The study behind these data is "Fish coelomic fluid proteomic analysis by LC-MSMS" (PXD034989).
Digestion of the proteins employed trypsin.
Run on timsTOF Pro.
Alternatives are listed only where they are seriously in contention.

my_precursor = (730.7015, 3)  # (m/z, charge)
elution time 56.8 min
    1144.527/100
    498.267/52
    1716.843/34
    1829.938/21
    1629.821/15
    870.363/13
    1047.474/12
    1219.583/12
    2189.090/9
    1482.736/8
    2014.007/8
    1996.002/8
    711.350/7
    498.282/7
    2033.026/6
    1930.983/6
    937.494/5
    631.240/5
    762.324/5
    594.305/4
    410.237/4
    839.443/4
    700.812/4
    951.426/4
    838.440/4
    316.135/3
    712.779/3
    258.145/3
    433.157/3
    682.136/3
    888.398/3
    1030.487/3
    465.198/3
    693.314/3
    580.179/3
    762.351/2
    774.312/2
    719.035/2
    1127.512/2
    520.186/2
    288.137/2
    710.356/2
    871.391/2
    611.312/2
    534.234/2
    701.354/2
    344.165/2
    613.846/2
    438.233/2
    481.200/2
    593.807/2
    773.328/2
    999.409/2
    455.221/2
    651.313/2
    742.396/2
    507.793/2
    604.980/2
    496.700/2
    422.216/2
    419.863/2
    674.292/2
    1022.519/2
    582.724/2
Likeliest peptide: ASTTISFEESSIVKPDPPER
Confidence: 0.90
Mods: none | Monoisotopic mass: 2189.0852 Da | Precursor mass error: -1.2 ppm | Backbone bonds with an ion: 9 of 19 | Protein match: Ciliary neurotrophic factor receptor subunit alpha (cntfr, A0A8D0AGX3) | Precursor neutral mass: 2189.083 Da
Ions assigned: {"y4": 498.267, "y15": 1716.843, "y16": 1829.938, "y14": 1629.821, "y13": 1482.736, "y18-H2O": 2014.007, "y17": 1930.983, "y8": 937.494, "y7 isotope": 839.443, "y7": 838.440, "internal-EESS": 433.157, "y6-NH3": 693.314, "y6": 710.356, "internal-KPDP": 438.233}